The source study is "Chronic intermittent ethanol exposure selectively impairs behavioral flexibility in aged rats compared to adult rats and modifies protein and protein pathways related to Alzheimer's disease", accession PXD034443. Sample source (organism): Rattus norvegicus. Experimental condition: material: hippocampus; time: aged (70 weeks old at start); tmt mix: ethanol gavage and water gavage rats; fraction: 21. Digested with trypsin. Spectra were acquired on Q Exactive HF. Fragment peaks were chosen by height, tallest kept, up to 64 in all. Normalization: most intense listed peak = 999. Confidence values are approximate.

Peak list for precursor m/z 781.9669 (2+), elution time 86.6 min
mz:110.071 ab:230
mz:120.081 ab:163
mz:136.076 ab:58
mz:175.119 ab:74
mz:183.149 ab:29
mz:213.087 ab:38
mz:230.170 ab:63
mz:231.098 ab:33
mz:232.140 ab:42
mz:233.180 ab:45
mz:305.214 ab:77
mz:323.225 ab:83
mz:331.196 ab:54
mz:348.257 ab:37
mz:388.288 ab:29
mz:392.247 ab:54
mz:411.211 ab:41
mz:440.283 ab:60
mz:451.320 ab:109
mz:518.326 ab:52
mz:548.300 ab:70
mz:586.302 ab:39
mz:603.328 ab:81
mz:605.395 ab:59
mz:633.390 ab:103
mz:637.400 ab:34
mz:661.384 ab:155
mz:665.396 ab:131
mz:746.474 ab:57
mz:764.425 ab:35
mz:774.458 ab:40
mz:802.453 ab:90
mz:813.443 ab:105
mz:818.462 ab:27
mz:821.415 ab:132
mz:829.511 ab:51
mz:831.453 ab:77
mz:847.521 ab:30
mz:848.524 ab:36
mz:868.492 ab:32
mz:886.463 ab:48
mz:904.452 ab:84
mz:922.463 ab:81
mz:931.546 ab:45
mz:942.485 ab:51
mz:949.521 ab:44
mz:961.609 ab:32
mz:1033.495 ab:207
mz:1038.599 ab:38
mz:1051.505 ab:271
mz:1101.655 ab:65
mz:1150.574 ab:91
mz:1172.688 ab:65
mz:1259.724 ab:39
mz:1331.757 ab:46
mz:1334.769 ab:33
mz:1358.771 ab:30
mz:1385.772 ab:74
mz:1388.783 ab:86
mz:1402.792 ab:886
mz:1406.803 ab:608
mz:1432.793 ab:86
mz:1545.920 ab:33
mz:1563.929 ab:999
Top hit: [+304.2071]-SAGILTLPIMSR
Certainty: 90%
Calculated monoisotopic mass: 1561.9186 Da | Precursor mass error: +0.4 ppm | Intensity explained: 9% | Bonds covered: 6 of 11 | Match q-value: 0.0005
What each peak is: y1 at 175.119, cleaved tag at 305.214, b1 at 392.247, y5-NH3 at 586.302, y5 at 603.328, a4 at 605.395, b4 at 633.390, b5 at 746.474, b6-H2O at 829.511, b6 at 847.521